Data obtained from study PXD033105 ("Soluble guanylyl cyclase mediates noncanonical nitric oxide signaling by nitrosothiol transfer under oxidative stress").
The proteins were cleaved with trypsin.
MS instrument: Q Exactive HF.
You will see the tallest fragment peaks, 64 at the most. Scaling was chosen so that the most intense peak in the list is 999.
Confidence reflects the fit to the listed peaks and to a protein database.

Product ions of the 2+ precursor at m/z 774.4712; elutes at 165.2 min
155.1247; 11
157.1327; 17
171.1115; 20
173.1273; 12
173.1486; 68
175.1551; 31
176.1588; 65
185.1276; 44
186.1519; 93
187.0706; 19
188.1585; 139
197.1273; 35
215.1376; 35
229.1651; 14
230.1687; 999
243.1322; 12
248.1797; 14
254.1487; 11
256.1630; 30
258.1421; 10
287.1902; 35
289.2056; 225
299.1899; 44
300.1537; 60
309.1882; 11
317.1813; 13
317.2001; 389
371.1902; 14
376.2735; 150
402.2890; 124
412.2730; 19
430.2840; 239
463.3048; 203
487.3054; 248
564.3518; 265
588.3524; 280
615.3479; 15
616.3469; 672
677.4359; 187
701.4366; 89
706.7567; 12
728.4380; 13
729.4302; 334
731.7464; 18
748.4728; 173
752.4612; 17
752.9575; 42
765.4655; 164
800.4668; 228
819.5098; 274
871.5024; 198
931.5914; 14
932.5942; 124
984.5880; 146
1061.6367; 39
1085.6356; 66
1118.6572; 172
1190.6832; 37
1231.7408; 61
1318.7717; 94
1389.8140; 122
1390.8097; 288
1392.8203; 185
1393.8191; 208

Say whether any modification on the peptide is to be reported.
Yes. Modification entry: a TMT 6/10/11-plex tag on the N-terminus and a TMT 6/10/11-plex tag on K11.

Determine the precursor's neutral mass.
Taking the proton mass 1.00728 off the m/z and then multiplying by 2 gives 1546.928 Da.

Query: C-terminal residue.
The residue is lysine (K).

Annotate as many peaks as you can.
376.2735 y1 | 463.3048 y2 | 564.3518 y3 | 677.4359 y4 | 748.4728 y5 | 819.5098 y6 | 932.5942 y7 | 1061.6367 y8 | 1118.6572 y9 | 1231.7408 y10 | 317.2001 b1 | 430.2840 b2 | 487.3054 b3 | 616.3469 b4 | 729.4302 b5 | 800.4668 b6 | 871.5024 b7 | 984.5880 b8 | 1085.6356 b9 | 412.2730 b2-H2O | 289.2056 a1 | 402.2890 a2 | 588.3524 a4 | 701.4366 a5 | 765.4655 p-H2O(2+) | 157.1327 internal IA-CO | 171.1115 internal LG | 185.1276 internal IA | 187.0706 internal GE | 197.1273 internal LT-H2O | 215.1376 internal LT | 243.1322 internal EI | 256.1630 internal IAA | 300.1537 internal LGE | 371.1902 internal GEIA | 230.1687 tag ion

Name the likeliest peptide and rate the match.
(tmt)-SLGEIAALTSK(tmt)
Match probability: 99%

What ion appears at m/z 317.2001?
m/z 317.2001 = b1; the first residue (S), charge 1+.

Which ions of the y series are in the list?
y1, y2, y3, y4, y5, y6, y7, y8, y9 and y10.

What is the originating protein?
Vinculin (Vcl, Q64727, Mus musculus), residues 434 to 444 (shared; other genes: 1).